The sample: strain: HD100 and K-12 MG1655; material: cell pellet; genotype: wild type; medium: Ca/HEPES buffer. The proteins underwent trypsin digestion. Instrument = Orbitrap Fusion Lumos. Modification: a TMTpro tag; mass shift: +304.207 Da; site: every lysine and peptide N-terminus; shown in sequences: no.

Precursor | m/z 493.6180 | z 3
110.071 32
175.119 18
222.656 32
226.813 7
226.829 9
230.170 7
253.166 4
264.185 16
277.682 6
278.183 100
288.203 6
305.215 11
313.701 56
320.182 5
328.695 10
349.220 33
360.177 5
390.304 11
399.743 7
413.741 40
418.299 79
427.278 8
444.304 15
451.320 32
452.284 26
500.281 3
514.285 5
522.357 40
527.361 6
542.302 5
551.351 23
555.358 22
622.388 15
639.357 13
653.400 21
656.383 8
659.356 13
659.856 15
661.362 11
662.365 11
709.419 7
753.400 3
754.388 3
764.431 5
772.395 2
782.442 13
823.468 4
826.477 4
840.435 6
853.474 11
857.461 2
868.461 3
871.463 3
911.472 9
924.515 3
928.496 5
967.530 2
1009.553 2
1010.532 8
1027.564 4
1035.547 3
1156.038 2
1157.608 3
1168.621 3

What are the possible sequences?
#1 FVASNPDIRR: confident

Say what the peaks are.
m/z 175.119: y1+
m/z 222.656: y3++
m/z 305.215: cleaved tag
m/z 320.182: y5-NH3++
m/z 328.695: y5++
m/z 427.278: y3-NH3+
m/z 444.304: y3+
m/z 452.284: b1+
m/z 514.285: y9++
m/z 542.302: y4-NH3+
m/z 551.351: b2+
m/z 622.388: b3+
m/z 639.357: y5-NH3+
m/z 656.383: y5+
m/z 709.419: b4+
m/z 753.400: y6-NH3+
m/z 823.468: b5+
m/z 840.435: y7-NH3+
m/z 857.461: y7+
m/z 911.472: y8-NH3+
m/z 928.496: y8+
m/z 1009.553: y9-H2O+
m/z 1010.532: y9-NH3+
m/z 1027.564: y9+
m/z 1035.547: b7+
Probably mixed in: IHAAEMAK, 3+, precursor 493.63. Ions: y1+ 451.320, y2+ 522.357, b2+ 555.358, y3+ 653.400, y4+ 782.442, b5+ 826.477, y5+ 853.474, y6+ 924.515